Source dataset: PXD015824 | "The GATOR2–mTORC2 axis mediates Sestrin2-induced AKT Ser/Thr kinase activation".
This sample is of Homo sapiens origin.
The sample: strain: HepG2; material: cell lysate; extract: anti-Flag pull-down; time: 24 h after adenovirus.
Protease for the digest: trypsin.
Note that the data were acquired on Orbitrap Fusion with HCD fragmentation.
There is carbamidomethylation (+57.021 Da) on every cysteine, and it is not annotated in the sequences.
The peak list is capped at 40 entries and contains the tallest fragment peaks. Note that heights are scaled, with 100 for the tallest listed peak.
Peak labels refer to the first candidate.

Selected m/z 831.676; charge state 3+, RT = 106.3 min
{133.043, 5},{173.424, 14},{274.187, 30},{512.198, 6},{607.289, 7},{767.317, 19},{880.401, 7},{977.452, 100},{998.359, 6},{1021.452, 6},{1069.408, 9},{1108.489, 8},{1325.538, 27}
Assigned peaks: {"y2": 274.187, "y5": 607.289, "y6": 767.317, "y7": 880.401, "y8": 977.452, "y9": 1108.489, "y11": 1325.538, "b8": 998.359, "b9": 1069.408, "imm C(cam)": 133.043}
Best match: YQCTCLDGAVGCMPLCSMDVR, 99%
Mods: only the fixed ones | Elemental formula: C99H161N29O34S6 | Calculated mass: 2492.0085 Da | Intensity explained: 89% | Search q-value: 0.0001 | Protein: CCN family member 2 (CCN2, P29279) | Taxon: Homo sapiens | Neutral mass: 2492.006 Da | Order not shown by the fragments: Y1-G8, G11-C12, S17-D19, V20-R21